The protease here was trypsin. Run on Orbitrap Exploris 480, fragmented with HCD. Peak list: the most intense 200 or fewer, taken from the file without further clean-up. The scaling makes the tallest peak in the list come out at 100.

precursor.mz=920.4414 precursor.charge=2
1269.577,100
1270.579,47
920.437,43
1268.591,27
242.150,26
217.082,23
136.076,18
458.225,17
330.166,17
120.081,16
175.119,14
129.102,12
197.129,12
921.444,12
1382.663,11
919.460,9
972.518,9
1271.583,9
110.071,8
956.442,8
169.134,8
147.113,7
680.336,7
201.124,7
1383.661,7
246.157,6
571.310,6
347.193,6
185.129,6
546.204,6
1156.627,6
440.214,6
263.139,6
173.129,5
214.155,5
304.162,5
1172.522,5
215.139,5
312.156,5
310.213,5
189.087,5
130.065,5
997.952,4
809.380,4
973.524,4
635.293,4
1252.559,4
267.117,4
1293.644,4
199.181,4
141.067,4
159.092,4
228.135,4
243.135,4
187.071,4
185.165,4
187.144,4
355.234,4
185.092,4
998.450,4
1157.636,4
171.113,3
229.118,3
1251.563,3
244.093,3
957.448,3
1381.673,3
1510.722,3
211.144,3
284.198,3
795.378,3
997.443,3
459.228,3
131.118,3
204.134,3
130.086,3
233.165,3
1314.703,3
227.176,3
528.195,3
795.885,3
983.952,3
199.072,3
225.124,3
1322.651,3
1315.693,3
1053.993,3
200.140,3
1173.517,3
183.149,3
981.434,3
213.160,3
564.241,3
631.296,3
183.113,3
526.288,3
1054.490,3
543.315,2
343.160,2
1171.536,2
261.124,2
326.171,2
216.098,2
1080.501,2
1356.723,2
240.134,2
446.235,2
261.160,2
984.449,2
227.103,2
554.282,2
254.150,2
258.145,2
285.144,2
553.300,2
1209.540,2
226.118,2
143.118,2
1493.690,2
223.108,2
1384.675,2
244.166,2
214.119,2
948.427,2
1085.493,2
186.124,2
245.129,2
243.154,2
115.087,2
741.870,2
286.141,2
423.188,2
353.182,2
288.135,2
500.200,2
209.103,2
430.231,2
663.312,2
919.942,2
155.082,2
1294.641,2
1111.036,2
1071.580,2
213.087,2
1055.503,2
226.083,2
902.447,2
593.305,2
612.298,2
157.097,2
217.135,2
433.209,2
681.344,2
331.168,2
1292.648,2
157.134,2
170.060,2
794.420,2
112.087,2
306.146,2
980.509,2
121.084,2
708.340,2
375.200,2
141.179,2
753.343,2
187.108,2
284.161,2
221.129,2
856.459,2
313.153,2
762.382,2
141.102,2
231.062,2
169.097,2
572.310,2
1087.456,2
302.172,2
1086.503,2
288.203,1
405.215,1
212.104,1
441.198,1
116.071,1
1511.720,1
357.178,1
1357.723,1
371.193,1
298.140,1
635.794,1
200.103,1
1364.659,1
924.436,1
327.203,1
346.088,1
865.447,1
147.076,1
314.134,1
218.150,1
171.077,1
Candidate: SEIQLPSQ(+0.98)FESFAEAR - high, 95%
Elemental formula: C81H122N20O29; Monoisotopic mass: 1838.8687 Da; Intensity explained: 53%; Backbone bonds with an ion: 14 of 15; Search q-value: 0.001
Identified fragments: 112.087: imm(R-NH3) | 120.081: imm(F) | 121.084: imm(F) iso1 | 157.097: int. PS-CO | 175.119: y_1 | 183.149: int. LP-CO | 185.092: int. PS | 189.087: a_2 | 199.072: b_2-H2O | 211.144: int. LP | 214.155: int. IQ-CO | 215.139: int. EI-CO | 217.082: b_2 | 225.124: int. EI-H2O | 242.150: int. IQ | 243.135: int. EI | 243.154: int. IQ iso1 | 246.157: y_2 | 288.135: int. SFA-H2O | 302.172: a_3 | 306.146: int. SFA | 312.156: b_3-H2O | 314.134: int. PSQ(+0.98) | 330.166: b_3 | 331.168: b_3 iso1 | 353.182: int. EIQ-H2O | 355.234: int. IQL | 371.193: int. EIQ | 375.200: y_3 | 430.231: a_4 | 440.214: b_4-H2O | 441.198: b_4-NH3 | 446.235: y_4 | 458.225: b_4 | 459.228: b_4 iso1 | 543.315: a_5 | 553.300: b_5-H2O | 554.282: b_5-NH3 | 571.310: b_5 | 572.310: b_5 iso1 | 593.305: y_5 | 635.293: y_11++ | 635.794: y_11++ iso1 | 663.312: y_6-NH3 | 680.336: y_6 | 681.344: y_6 iso1 | 809.380: y_7 | 920.437: prec++ | 956.442: y_8 | 957.448: y_8 iso1 | 1085.493: y_9 | 1086.503: y_9 iso1 | 1172.522: y_10 | 1173.517: y_10 iso1 | 1251.563: y_11-H2O | 1252.559: y_11-NH3 | 1269.577: y_11 | 1270.579: y_11 iso1 | 1271.583: y_11 iso2 | 1364.659: y_12-H2O | 1382.663: y_12 | 1383.661: y_12 iso1 | 1384.675: y_12 iso2 | 1493.690: y_13-NH3 | 1510.722: y_13 | 1511.720: y_13 iso1